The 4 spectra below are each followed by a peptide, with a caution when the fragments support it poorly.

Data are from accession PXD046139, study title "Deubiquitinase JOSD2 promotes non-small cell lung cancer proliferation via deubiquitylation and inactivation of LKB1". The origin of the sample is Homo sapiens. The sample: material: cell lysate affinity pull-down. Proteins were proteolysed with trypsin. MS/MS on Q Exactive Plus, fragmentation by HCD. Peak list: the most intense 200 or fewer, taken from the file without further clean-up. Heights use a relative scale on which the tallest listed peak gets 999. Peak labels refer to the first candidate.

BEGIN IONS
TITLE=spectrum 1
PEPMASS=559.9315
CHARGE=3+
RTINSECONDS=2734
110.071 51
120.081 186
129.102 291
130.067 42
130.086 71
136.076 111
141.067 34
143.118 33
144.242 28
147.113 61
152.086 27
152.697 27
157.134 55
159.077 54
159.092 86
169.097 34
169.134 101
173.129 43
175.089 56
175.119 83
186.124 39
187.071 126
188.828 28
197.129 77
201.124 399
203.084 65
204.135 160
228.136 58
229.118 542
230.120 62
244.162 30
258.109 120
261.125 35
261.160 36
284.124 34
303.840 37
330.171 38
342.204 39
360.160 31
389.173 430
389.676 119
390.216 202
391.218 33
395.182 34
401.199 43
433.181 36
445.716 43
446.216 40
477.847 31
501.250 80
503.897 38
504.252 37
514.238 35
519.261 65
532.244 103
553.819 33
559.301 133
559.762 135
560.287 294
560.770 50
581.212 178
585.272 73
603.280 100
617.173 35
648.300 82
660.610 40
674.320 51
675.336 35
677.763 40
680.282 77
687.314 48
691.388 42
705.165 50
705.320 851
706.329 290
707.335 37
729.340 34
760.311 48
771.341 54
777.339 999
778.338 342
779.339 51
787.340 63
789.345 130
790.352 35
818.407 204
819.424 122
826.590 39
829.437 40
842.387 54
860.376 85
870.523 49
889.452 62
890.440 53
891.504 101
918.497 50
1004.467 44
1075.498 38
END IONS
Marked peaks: 147.113 is y1 | 519.261 is y3 | 648.300 is y4 | 705.320 is y5 | 818.407 is y6 | 889.452 is y7 | 1004.467 is y8 | 1075.498 is y9 | 203.084 is b2 | 433.181 is b4 | 532.244 is b5 | 603.280 is b6 | 674.320 is b7 | 789.345 is b8 | 860.376 is b9 | 129.102 is y1-18 | 130.086 is y1-17 | 501.250 is y3-18 | 687.314 is y5-18 | 401.199 is y6-17^2 | 729.340 is y13-18^2 | 514.238 is b5-18 | 585.272 is b6-18 | 771.341 is b8-18 | 175.089 is a2 | 504.252 is a5 | 258.109 is int(AAD) | 159.092 is imm. W | 706.329 is y5 M+1 | 707.335 is y5 M+2 | 790.352 is b8 M+1
Match: MATEVAADALGEE(cam)WK
How sure: 0.25
Other candidates: MATEVAADALGEEWK(cam) [0.10]

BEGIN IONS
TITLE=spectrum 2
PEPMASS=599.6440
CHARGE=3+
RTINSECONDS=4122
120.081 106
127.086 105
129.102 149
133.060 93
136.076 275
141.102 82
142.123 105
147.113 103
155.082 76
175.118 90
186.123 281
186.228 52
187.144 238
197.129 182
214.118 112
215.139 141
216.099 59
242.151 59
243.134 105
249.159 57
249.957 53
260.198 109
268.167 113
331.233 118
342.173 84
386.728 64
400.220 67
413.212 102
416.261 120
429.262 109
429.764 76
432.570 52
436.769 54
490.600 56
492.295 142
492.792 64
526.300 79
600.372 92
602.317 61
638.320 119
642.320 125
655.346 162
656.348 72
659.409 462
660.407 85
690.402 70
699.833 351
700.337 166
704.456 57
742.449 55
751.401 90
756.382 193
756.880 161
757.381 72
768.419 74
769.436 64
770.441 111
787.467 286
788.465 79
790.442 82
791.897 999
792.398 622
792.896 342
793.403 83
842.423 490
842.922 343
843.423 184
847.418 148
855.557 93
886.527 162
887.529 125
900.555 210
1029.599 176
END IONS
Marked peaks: 175.118 is y1 | 416.261 is y3 | 642.320 is y11^2 | 699.833 is y12^2 | 756.382 is y13^2 | 791.897 is y14^2 | 842.423 is y15^2 | 215.139 is b2 | 197.129 is b2-18 | 268.167 is b3-18 | 187.144 is a2 | 700.337 is y12^2 M+1 | 756.880 is y13^2 M+1 | 757.381 is y13^2 M+2 | 792.398 is y14^2 M+1 | 792.896 is y14^2 M+2 | 793.403 is y14^2 M+3 | 842.922 is y15^2 M+1 | 843.423 is y15^2 M+2
Match: LTAIDILTTC(cam)AADIQR with a sodium ion in place of a proton (+21.982 Da) (unlocalised)
How sure: 0.40

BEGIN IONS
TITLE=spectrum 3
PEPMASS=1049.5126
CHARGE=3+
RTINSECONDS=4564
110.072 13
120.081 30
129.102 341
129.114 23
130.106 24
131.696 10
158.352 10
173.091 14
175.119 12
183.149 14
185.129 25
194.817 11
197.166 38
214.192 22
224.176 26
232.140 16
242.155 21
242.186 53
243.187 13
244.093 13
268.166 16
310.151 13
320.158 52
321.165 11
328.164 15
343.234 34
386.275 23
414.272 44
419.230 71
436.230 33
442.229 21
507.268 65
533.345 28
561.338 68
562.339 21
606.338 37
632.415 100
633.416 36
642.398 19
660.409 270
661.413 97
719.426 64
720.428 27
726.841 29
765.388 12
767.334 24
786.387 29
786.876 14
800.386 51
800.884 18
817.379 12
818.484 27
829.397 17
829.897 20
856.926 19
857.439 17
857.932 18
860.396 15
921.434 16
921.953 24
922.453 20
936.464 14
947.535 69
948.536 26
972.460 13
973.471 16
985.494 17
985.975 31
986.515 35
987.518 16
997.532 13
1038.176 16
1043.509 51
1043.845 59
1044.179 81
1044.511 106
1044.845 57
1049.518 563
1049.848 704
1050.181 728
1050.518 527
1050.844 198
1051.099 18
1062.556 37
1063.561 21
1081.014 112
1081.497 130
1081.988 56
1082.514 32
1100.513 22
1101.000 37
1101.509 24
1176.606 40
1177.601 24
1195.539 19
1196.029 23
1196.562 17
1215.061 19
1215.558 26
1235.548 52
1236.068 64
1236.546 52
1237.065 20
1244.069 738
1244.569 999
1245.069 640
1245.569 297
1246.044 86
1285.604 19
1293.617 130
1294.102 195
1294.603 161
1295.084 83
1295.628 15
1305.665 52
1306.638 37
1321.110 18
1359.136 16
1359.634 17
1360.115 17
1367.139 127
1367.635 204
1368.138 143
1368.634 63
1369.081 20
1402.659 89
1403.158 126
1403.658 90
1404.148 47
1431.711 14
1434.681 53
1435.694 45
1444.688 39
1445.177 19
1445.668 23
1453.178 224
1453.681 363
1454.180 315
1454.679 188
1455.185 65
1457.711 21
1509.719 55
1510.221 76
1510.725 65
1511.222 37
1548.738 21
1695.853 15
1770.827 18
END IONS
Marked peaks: no ion series assigned
Match: no confident match

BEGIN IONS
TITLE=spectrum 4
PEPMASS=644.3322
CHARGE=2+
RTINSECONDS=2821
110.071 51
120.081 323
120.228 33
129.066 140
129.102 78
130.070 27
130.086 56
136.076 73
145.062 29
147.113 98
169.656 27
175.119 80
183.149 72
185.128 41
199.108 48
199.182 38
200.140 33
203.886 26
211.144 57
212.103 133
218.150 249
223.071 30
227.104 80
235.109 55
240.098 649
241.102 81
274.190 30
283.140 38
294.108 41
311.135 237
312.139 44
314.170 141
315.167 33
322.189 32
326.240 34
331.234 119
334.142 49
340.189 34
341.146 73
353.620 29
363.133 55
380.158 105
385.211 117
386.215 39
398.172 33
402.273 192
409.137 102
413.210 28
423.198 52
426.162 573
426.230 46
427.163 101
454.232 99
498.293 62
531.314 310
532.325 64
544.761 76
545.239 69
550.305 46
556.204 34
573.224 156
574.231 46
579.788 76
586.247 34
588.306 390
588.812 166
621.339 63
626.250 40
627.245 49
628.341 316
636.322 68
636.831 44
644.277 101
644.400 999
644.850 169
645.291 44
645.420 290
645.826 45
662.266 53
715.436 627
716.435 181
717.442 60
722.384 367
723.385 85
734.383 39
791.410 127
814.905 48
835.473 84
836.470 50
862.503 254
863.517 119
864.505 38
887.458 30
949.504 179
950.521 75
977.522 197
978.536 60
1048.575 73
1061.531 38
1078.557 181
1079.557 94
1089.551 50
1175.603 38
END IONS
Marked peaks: 147.113 is y1 | 218.150 is y2 | 331.234 is y3 | 402.273 is y4 | 531.314 is y5 | 715.436 is y7 | 862.503 is y8 | 977.522 is y9 | 1048.575 is y10 | 240.098 is b2 | 311.135 is b3 | 426.162 is b4 | 129.102 is y1-18 | 130.086 is y1-17 | 200.140 is y2-18 | 223.071 is b2-17 | 294.108 is b3-17 | 409.137 is b4-17 | 556.204 is b5-17 | 627.245 is b6-17 | 212.103 is a2 | 283.140 is a3 | 185.128 is int(AL) | 314.170 is int(ALE) | 334.142 is int(ADF) | 385.211 is int(ALEA) | 120.081 is imm. F | 241.102 is b2 M+1 | 312.139 is b3 M+1 | 386.215 is int(ALEA) M+1 | 427.163 is b4 M+1 | 716.435 is y7 M+1 | 717.442 is y7 M+2
Match: (pyro)-EQADFALEALAK
How sure: 0.35
Other candidates: (pyro)-EQADFAIEALAK [0.35]